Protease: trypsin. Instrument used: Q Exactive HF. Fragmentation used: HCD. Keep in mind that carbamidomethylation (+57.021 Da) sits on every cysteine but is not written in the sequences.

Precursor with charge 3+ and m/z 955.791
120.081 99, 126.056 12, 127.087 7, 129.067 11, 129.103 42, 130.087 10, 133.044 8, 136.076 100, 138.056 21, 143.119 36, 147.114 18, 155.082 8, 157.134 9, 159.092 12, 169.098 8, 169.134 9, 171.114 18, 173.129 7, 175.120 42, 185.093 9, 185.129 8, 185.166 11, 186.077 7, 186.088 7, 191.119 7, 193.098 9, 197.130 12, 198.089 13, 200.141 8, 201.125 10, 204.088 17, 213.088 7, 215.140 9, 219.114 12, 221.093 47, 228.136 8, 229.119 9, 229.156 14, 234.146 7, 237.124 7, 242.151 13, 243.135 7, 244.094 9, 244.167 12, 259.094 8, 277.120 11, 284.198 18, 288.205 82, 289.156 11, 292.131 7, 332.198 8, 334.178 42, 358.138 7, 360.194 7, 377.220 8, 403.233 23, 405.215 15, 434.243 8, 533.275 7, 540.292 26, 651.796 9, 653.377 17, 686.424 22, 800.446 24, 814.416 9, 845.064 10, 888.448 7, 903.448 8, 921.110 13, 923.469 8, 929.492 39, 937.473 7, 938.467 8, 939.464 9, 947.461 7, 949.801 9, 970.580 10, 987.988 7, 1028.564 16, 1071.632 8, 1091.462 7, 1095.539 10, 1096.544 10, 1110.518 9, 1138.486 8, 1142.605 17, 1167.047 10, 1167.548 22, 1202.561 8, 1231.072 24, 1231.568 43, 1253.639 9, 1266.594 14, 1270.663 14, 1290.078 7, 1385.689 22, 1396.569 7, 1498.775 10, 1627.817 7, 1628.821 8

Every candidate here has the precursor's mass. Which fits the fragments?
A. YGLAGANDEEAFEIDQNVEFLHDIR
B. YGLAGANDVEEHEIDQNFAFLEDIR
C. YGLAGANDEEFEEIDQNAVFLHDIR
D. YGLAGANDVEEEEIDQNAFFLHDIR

A, peptide YGLAGANDEEAFEIDQNVEFLHDIR. Matched b and y fragment ions: 25 for A, 12 for B, 16 for C and 14 for D.

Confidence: 0.99
Fragment assignments:
120.081 F immonium
129.067 int(AG)
136.076 Y immonium
143.119 int(GL-CO)
157.134 int(LA-CO)
171.114 int(GL)
175.120 y1+
185.129 int(LA)
186.088 int(AN)
191.119 int(AF-CO)
193.098 a2+
201.125 int(ID-CO)
215.140 int(EI-CO)
219.114 int(AF)
221.093 b2+
229.119 int(ID)
242.151 int(GLA)
243.135 int(EI)
244.094 int(DQ)
259.094 int(EE)
277.120 int(FE)
288.205 y2+
334.178 b3+
358.138 int(DQN)
377.220 a4+
403.233 y3+
405.215 b4+
533.275 b6+
540.292 y4+
653.377 y5+
800.446 y6+
814.416 y13++
923.469 y15++
929.492 y7+
987.988 y16++
1028.564 y8+
1091.462 b11+
1142.605 y9+
1167.047 y19++
1167.548 y19++ isotope
1202.561 y20++
1231.072 y21++
1231.568 y21++ isotope
1253.639 y10-NH3+
1266.594 y22++
1270.663 y10+
1385.689 y11+
1498.775 y12+
1627.817 y13+
1628.821 y13+ isotope